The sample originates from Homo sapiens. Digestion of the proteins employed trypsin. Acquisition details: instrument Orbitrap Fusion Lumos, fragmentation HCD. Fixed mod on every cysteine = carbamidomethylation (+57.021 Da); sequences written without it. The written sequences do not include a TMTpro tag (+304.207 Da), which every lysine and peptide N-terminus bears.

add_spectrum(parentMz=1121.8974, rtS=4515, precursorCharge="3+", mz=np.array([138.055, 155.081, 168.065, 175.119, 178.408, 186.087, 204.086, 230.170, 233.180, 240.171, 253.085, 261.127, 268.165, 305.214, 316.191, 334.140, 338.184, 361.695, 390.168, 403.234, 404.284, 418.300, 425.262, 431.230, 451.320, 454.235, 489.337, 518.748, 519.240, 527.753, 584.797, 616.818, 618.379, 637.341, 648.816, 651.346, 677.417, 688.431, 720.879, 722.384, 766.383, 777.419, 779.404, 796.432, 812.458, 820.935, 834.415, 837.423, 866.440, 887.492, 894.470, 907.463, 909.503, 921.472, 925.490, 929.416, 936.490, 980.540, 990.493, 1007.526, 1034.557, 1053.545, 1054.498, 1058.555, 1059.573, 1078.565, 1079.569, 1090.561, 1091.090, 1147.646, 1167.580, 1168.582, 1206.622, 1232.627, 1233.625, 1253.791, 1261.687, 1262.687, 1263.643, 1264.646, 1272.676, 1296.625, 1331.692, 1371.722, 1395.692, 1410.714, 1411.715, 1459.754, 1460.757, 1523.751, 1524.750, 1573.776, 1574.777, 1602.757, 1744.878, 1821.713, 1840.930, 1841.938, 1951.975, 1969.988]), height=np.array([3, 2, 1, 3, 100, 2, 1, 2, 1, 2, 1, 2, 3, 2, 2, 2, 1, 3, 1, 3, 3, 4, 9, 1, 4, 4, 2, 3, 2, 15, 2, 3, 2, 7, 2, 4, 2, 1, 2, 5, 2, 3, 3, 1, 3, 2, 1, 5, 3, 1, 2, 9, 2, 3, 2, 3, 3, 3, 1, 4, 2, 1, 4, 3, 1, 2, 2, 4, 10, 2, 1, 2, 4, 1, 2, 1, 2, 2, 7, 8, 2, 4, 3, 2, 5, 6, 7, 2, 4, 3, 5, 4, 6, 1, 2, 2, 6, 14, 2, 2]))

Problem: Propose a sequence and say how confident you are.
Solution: VSCAGQM(ox)LEVQPGLYFGGAAAVAEPDHLR, probability 0.99

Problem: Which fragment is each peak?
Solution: y1 = 175.119, internal-GGA = 186.087, internal-PGL = 268.165, tag ion = 305.214, internal-M(ox)LE = 390.168, b1 = 404.284, y3 = 425.262, internal-PGLY = 431.230, y5 = 637.341, b3 = 651.346, b4 = 722.384, y6 = 766.383, b5 = 779.404, y7 = 837.423, b6 = 907.463, y8 = 936.490, y9-NH3 = 990.493, y9 = 1007.526, b7 = 1054.498, y10 = 1078.565, y10 13C = 1079.569, b8 = 1167.580, y12 = 1206.622, b9-CH4SO = 1232.627, b9-CH4SO 13C = 1233.625, y13 = 1263.643, y13 13C = 1264.646, b9 = 1296.625, b10-CH4SO = 1331.692, b10 = 1395.692, y14 = 1410.714, y14 13C = 1411.715, b11-CH4SO = 1459.754, b11 = 1523.751, b11 13C = 1524.750, y15 = 1573.776, y15 13C = 1574.777, y18 = 1840.930, y19-NH3 = 1951.975

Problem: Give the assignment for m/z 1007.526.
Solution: That peak, m/z 1007.526, is y9: the last 9 residues (AVAEPDHLR), charge 1+.

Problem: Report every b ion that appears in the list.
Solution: b1, b3, b4, b5, b6, b7, b8, b9, b10 and b11.

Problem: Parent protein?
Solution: Dual specificity protein phosphatase 12 (DUSP12, Q9UNI6), residues 21 to 49.